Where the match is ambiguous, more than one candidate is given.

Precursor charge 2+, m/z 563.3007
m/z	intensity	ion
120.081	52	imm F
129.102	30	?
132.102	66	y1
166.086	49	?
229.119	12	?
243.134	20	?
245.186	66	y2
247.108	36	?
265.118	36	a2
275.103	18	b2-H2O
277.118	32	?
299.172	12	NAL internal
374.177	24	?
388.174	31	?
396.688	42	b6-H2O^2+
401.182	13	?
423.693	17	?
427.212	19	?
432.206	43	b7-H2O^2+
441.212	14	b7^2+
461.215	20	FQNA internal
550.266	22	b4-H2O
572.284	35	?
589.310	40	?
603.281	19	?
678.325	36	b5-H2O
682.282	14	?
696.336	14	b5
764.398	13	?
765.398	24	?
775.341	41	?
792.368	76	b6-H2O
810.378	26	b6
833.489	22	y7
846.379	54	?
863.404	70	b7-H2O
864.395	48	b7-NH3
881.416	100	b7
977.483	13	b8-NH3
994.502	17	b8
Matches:
  EYKFQNALL (99%)
PTMs: none
Error: +0.2 ppm
Backbone bonds with an ion: 5 of 8
From protein: Albumin (ALB, P02768)
Residues whose order the peaks leave open: E1-Y2, K3-Q5

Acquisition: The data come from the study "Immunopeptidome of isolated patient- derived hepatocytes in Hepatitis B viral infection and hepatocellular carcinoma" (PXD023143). The origin of the sample is Homo sapiens. Sample details: extract: HLA-I bound peptides (immunoprecipitation). Keep in mind that nobody digested this sample with a protease before measuring it. Fragmentation was carried out by HCD, with Orbitrap Fusion Lumos as the instrument.